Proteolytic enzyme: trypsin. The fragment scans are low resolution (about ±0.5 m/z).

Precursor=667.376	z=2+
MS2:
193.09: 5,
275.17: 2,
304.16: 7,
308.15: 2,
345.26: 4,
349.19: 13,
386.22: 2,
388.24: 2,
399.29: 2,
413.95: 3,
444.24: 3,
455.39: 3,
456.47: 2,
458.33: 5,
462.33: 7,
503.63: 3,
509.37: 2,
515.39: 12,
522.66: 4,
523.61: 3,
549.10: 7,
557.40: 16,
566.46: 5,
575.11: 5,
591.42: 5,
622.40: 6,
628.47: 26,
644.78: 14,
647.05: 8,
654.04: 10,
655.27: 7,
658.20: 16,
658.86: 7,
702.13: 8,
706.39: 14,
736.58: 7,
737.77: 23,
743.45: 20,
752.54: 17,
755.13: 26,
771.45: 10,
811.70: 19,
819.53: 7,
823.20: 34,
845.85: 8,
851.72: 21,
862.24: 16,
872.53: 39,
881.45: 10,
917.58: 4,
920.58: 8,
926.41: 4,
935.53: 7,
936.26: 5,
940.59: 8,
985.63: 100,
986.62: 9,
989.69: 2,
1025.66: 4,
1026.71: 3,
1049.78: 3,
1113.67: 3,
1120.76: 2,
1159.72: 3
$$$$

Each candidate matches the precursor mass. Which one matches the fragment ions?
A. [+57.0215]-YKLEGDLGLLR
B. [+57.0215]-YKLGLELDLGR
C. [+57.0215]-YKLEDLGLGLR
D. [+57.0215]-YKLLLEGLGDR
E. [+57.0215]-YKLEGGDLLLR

C, namely [+57.0215]-YKLEDLGLGLR. A count of matched b and y ions gives 11 for A, 10 for B, 17 for C, 9 for D and 10 for E.

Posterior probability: 85%
Peak labels: 193.09 a1+ | 345.26 y3+ | 349.19 b2+ | 444.24 b3-H2O+ | 458.33 y4+ | 462.33 b3+ | 515.39 y5+ | 557.40 y10++ | 591.42 b4+ | 628.47 y6+ | 658.20 p-H2O++ | 706.39 b5+ | 743.45 y7+ | 819.53 b6+ | 872.53 y8+ | 985.63 y9+ | 986.62 y9+ M+1 | 989.69 b8+ | 1113.67 y10+ | 1159.72 b10+